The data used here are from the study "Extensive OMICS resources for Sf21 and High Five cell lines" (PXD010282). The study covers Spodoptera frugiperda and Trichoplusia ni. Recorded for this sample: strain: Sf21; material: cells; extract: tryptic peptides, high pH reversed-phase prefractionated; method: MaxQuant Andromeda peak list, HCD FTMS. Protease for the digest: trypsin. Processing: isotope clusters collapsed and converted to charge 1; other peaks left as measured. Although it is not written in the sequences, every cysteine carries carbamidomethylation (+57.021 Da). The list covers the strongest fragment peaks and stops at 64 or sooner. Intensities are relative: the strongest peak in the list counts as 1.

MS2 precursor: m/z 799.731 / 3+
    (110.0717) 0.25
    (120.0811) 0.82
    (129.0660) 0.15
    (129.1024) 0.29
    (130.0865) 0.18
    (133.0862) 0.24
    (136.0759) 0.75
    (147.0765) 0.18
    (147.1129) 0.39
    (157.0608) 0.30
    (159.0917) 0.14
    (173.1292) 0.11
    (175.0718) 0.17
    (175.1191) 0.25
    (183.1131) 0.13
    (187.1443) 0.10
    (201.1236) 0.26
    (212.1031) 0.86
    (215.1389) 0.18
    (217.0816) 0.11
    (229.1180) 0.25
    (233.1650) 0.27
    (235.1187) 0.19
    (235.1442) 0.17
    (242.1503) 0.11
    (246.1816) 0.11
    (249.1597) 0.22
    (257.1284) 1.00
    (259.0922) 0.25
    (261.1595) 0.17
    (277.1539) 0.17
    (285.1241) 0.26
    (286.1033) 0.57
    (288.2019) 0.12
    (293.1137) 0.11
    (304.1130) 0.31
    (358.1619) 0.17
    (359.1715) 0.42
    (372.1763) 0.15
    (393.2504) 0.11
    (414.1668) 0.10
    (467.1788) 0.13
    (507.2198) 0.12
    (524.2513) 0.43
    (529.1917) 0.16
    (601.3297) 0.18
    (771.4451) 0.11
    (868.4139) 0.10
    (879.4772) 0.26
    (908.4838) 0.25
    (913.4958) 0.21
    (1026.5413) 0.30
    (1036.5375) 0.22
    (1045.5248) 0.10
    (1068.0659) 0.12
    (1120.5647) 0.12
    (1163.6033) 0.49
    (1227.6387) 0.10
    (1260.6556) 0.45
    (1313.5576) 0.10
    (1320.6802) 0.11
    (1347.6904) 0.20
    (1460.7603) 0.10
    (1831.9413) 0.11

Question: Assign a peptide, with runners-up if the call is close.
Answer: SSEYVEEILSPHFGGMIQFVK
Reliability: almost certain

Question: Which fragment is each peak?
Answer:
147.1129,y1
246.1816,y2
393.2504,y3
261.1595,y4²⁺
879.4772,y8
1026.5413,y9
1163.6033,y10
1260.6556,y11
1347.6904,y12
1831.9413,y16
175.0718,b2
304.1130,b3
467.1788,b4
129.1024,y1-H2O
130.0865,y1-NH3
157.0608,b2-H2O
286.1033,b3-H2O
147.0765,a2
173.1292,internal-LS-CO
183.1131,internal-LS-H2O
201.1236,internal-LS
217.0816,internal-SE
229.1180,internal-VE
235.1187,internal-PH
242.1503,internal-IQ
259.0922,internal-EE
293.1137,internal-EY
358.1619,internal-VEE
372.1763,internal-EEI
110.0717,immonium H
120.0811,immonium F
136.0759,immonium Y

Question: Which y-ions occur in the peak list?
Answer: y1, y2, y3, y4, y8, y9, y10, y11, y12 and y16.

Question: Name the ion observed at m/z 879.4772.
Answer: The ion y8 gives the peak at m/z 879.4772; it corresponds to the last 8 residues (GGMIQFVK), charge 1+.

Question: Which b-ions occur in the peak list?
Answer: b2, b3 and b4.